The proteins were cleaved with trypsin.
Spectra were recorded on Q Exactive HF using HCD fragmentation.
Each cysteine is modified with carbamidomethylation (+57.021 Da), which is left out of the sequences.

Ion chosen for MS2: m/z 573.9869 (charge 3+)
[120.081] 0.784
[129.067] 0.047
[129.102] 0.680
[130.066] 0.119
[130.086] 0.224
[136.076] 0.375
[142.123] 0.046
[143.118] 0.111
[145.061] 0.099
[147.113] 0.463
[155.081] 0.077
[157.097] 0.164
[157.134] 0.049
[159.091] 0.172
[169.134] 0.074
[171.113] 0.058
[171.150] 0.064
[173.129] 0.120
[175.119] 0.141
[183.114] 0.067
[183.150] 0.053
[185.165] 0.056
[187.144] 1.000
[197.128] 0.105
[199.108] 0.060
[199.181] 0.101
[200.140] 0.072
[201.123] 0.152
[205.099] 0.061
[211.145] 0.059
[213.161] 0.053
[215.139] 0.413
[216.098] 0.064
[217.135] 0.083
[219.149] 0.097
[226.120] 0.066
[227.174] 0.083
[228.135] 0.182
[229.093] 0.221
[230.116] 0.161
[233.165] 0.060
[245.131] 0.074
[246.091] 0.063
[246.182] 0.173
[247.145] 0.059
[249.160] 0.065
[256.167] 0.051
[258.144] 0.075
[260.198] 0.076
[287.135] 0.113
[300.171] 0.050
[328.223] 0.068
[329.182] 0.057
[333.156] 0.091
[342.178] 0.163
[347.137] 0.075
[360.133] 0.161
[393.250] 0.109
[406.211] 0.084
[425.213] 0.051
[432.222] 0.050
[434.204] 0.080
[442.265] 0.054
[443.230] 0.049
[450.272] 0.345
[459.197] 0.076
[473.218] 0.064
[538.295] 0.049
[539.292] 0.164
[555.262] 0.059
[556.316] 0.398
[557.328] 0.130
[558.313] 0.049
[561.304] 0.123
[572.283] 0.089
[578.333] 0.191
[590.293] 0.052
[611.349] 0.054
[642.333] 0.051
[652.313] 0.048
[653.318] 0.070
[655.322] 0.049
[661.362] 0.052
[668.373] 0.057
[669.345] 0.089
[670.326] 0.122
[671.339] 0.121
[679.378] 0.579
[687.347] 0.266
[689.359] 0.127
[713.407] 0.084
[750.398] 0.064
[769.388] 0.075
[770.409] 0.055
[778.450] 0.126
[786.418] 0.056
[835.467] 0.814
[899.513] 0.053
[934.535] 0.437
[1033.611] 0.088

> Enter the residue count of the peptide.
A total of 16 residues.

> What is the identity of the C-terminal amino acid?
K, that is, lysine.

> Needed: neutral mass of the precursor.
1718.939 Da; that is (m/z − 1.00728) times 3.

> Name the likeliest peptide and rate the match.
1. TLINNMVVGVTQGFVK [99%]

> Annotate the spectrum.
187.144 is a2+ | 835.467 is y8+ | 120.081 is imm(F) | 129.102 is y1-H2O+ | 679.378 is y6+ | 147.113 is y1+ | 934.535 is y9+ | 215.139 is b2+ | 556.316 is b5+ | 450.272 is y4+ | 687.347 is b6+ | 130.086 is y1-NH3+ | 229.093 is int NN | 578.333 is y5+ | 228.135 is int IN | 246.182 is y2+ | 157.097 is int VG | 342.178 is int INN | 360.133 is int NNM | 201.123 is int VT | 778.450 is y7+ | 561.304 is y5-NH3+ | 670.326 is b6-NH3+ | 173.129 is int VT-CO | 287.135 is int TQG | 393.250 is y3+ | 197.128 is y3++ | 199.181 is int LI-CO | 219.149 is int FV-CO | 333.156 is int QGF | 669.345 is b6-H2O+ | 1033.611 is y10+ | 227.174 is int LI | 434.204 is int TQGF | 258.144 is int GVT | 769.388 is b7-NH3+ | 200.140 is int IN-CO | 328.223 is b3+ | 183.114 is int VT-H2O | 473.218 is int INNM | 246.091 is int NM | 205.099 is int GF | 247.145 is int FV | 329.182 is int VTQ | 786.418 is b7+ | 442.265 is b4+ | 661.362 is y6-H2O+ | 256.167 is int VVG | 432.222 is int QGFV | 538.295 is b5-H2O+

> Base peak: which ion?
That peak, m/z 187.144, is a2+: the first 2 residues (TL), charge 1+, minus CO.

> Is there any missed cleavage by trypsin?
None present.

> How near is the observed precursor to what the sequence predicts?
theoretical_mz=573.9869; error=0.0 ppm.